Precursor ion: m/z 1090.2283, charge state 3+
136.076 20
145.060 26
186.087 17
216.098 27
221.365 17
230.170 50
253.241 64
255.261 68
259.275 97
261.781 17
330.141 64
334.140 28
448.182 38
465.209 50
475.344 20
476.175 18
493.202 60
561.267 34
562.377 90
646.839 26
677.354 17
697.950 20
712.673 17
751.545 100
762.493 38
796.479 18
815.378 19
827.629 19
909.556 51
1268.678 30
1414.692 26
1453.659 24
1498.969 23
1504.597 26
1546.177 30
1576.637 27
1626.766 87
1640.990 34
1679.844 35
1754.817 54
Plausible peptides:
- SGANYIQPDGAFLVRPSETSPGDFSISVK[+229.1629] [probable, 90%]
Molecular formula: C143[13C]4H227N36[15N]O47 | Calculated mass: 3267.6615 Da | Share of listed intensity explained: 36% | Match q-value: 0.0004 | Protein: Growth factor receptor-binding protein 2 (MGAL_10B069296, A0A8B6FJI3) | Protein positions: 78-106
Interpreted peaks: {"y3": 562.377, "b4": 330.141, "b5": 493.202, "y6": 909.556, "a5": 465.209, "cleaved tag": 230.170, "y5": 762.493, "y14": 1679.844, "b3": 216.098, "b2": 145.060, "y2": 475.344, "imm. Y": 136.076, "b5-NH3": 476.175}

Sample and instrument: The specimen is from Mytilus galloprovincialis. Recorded for this sample: run type: fraction series; material: gills; mixed conditions: control, solvent control (acetone) and TDCPP 10 µg/L at 7 and 28 days; extract: high pH reversed-phase peptide fraction; fraction: fraction 4. Digested with trypsin. Recorded on LTQ Orbitrap Elite.